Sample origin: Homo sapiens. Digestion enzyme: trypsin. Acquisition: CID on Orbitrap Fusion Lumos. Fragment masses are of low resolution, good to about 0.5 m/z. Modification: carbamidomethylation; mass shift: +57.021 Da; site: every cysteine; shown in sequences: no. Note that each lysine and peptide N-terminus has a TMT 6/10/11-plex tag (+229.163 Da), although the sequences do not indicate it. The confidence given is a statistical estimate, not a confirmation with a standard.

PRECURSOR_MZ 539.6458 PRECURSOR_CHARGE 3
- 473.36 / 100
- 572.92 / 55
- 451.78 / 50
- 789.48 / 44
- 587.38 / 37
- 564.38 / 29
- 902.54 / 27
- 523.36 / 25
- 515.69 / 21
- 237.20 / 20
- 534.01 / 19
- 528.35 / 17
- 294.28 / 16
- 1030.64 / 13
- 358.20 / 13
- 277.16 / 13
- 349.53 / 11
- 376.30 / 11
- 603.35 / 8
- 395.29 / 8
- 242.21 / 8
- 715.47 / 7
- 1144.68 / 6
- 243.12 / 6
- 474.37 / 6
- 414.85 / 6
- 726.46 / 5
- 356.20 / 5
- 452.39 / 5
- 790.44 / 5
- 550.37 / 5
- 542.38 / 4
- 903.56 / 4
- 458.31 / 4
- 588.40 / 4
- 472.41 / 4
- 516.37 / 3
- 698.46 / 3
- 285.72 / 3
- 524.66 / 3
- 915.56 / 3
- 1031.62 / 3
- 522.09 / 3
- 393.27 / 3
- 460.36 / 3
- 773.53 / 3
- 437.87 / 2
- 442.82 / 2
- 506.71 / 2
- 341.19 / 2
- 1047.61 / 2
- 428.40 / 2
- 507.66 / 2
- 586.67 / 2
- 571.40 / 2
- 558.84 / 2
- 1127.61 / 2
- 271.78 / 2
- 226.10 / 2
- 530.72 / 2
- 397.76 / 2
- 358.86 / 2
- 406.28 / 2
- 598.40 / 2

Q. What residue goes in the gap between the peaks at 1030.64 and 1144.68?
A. The peaks are 114.04 apart, matching asparagine (N) with residue mass 114.04.

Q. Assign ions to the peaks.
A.
  376.30 y1
  473.36 y2
  587.38 y3
  294.28 y3(2+)
  715.47 y4
  358.20 y4(2+)
  414.85 y5(2+)
  472.41 b2
  603.35 b3
  789.48 b4
  395.29 b4(2+)
  902.54 b5
  451.78 b5(2+)
  1030.64 b6
  515.69 b6(2+)
  1144.68 b7
  572.92 b7(2+)
  698.46 y4-NH3
  442.82 b5-H2O(2+)
  534.01 precursor-H2O(3+)
  474.37 y2 M+1
  588.40 y3 M+1
  790.44 b4 M+1
  903.56 b5 M+1
  1031.62 b6 M+1

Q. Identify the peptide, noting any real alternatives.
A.
1. LEMWLQNPK	secure

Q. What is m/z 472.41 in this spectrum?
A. At m/z 472.41 the ion is b2, which denotes the first 2 residues (LE), charge 1+.

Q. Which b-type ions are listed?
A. b2, b3, b4, b5, b6 and b7.

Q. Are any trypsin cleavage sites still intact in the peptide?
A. The peptide contains none.